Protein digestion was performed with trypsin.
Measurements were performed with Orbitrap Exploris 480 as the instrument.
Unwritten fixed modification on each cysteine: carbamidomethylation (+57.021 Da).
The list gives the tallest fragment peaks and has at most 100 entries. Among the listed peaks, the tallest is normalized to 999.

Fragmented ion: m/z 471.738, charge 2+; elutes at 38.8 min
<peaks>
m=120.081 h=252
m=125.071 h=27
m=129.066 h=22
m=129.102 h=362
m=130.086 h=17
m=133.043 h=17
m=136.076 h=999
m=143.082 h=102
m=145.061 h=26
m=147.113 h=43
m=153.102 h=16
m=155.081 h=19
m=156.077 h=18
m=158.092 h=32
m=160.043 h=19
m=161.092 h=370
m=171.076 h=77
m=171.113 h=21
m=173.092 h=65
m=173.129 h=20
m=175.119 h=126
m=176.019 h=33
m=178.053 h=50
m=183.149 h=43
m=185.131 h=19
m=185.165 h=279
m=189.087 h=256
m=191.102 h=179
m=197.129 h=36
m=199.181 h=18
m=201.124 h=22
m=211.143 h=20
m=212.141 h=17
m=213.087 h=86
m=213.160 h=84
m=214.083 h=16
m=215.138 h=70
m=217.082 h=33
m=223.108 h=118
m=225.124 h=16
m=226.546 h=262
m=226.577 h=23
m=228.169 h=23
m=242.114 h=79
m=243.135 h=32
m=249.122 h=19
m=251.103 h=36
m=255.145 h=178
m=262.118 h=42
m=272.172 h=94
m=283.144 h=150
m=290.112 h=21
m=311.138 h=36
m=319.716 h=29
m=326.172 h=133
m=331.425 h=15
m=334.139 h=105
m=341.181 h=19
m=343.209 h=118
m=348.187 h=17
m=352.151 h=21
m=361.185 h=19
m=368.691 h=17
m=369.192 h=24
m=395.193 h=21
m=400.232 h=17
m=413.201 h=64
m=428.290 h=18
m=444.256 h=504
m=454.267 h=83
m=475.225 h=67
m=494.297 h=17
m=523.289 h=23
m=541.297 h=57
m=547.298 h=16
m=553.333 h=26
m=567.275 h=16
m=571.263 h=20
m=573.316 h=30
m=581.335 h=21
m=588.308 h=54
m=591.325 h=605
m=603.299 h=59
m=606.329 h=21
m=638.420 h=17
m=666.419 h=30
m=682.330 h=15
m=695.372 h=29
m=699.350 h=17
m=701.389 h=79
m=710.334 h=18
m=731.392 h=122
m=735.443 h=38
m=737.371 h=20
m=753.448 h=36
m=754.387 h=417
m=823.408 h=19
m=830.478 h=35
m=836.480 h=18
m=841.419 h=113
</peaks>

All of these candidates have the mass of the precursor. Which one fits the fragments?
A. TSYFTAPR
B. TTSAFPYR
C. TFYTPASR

Candidate A. In terms of matched b and y ions, the counts are 9 for A, 2 for B and 3 for C.

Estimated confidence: high, 99%
Fragment matches: 175.119 (y1), 272.172 (y2), 343.209 (y3), 444.256 (y4), 591.325 (y5), 754.387 (y6), 841.419 (y7), 189.087 (b2), 352.151 (b3), 158.092 (y1-NH3), 255.145 (y2-NH3), 573.316 (y5-H2O), 368.691 (y6-H2O^2), 823.408 (y7-H2O), 171.076 (b2-H2O), 334.139 (b3-H2O), 161.092 (a2), 155.081 (internal TA-H2O), 173.092 (internal TA), 223.108 (internal SY-CO), 249.122 (internal FT), 251.103 (internal SY), 283.144 (internal YF-CO), 311.138 (internal YF), 120.081 (immonium F), 136.076 (immonium Y)